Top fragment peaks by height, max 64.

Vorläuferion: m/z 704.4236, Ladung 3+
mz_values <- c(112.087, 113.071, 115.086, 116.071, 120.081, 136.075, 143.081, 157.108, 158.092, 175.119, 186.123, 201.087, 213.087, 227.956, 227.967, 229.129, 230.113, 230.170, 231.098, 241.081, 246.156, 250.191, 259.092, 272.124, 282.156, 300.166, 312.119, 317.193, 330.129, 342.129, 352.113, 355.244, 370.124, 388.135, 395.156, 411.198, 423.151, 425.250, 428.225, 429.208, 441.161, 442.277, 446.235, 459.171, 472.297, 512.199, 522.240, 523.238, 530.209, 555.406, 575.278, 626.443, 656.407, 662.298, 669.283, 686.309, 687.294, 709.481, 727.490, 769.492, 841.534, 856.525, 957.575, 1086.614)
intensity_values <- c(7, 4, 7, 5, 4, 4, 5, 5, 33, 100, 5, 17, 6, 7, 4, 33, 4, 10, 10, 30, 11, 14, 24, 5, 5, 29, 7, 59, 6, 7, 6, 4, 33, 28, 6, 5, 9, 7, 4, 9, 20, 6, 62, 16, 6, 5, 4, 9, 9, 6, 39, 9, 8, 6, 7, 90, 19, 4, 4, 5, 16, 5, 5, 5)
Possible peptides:
* (+229.16)-VILATNIAETSITIPGIR: 99%
Calculated mass: 2110.2564 Da; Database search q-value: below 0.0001; Protein: ATP-dependent RNA helicase DHX33 (ath, Q9VL25); Protein positions: 343-360; Organism: Drosophila melanogaster; Order taken from the database: V1-L3, I7-A8, T13-I14, P15-I17
Peaks accounted for: 175.119 = y1, 442.277 = y4, 656.407 = y6, 769.492 = y7, 856.525 = y8, 957.575 = y9, 1086.614 = y10, 555.406 = b3, 626.443 = b4, 727.490 = b5, 841.534 = b6, 157.108 = y1-H2O, 158.092 = y1-NH3, 425.250 = y4-NH3, 709.481 = b5-H2O, 112.087 = immonium R-NH3, 230.170 = tag ion

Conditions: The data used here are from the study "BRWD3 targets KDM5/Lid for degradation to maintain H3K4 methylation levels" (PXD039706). Sample species: Drosophila melanogaster. Conditions of this sample: material: embryos; time: 18-24 h after egg laying; extract: anti-HA immunoprecipitation; mixed conditions: BRWD3-HA IP and Oregon-R control IP, 3 replicates each. Protease used: trypsin. Acquisition: HCD on Orbitrap Fusion.